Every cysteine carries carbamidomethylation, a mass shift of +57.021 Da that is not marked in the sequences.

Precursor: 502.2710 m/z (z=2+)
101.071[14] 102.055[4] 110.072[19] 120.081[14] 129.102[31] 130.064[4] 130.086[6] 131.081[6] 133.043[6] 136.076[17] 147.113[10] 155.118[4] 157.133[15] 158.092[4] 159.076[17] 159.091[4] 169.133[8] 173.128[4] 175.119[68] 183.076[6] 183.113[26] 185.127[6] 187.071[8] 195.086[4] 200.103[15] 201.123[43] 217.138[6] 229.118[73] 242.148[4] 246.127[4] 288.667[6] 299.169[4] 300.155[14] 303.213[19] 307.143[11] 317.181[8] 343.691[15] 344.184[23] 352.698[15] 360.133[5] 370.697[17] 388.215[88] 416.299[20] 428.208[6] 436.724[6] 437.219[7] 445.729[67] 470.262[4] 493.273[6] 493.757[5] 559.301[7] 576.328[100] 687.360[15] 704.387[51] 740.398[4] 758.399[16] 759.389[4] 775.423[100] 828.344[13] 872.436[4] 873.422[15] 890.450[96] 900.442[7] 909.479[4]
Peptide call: LDAQCLKR
Est. probability: 0.99
Chemical formula: C41H74N14O13S
Cleavages seen: 7 of 7
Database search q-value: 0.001
Peptide ends: one end was not made by the enzyme
Order not fixed by the main ion series: none
Marked peaks:
101.071	immonium Q
133.043	immonium C(cam)
158.092	y1-NH3
159.076	internal-DA-CO
175.119	y1
187.071	internal-DA
200.103	internal-AQ
201.123	a2
229.118	b2
288.667	y4^2+
300.155	b3
303.213	y2
344.184	y5-NH3^2+
352.698	y5^2+
360.133	internal-AQC
388.215	y6^2+
416.299	y3
436.724	y7-H2O^2+
437.219	y7-NH3^2+
445.729	y7^2+
493.757	precursor-NH3^2+
559.301	y4-NH3
576.328	y4
687.360	y5-NH3
704.387	y5
758.399	y6-NH3
775.423	y6
872.436	y7-H2O
873.422	y7-NH3
890.450	y7

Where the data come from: Source species: Mus musculus. The digest was prepared with trypsin.